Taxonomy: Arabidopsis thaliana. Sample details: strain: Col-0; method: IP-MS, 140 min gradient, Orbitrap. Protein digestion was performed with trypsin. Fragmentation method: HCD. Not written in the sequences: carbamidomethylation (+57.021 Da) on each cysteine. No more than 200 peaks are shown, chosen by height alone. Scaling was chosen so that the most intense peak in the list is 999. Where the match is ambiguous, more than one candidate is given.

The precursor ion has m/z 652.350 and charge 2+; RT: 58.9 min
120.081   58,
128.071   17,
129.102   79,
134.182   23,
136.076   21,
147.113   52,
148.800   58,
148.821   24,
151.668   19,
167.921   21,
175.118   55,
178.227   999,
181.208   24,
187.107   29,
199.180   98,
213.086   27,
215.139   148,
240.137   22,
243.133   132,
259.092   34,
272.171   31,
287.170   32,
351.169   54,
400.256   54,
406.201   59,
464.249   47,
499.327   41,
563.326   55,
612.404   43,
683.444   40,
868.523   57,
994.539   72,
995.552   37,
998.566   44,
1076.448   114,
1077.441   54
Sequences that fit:
1. LEEANALVIGM(ox)K (probable)
Molecular formula: C56H98N14O19S; Share of listed intensity explained: 30%; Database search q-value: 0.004; Measured neutral mass: 1302.685 Da
Matched peaks: [(147.113, "y1"), (351.169, "y3"), (464.249, "y4"), (563.326, "y5"), (243.133, "b2"), (129.102, "y1-H2O"), (287.170, "y3-CH4SO"), (400.256, "y4-CH4SO"), (499.327, "y5-CH4SO"), (612.404, "y6-CH4SO"), (683.444, "y7-CH4SO"), (868.523, "y9-CH4SO"), (215.139, "a2")]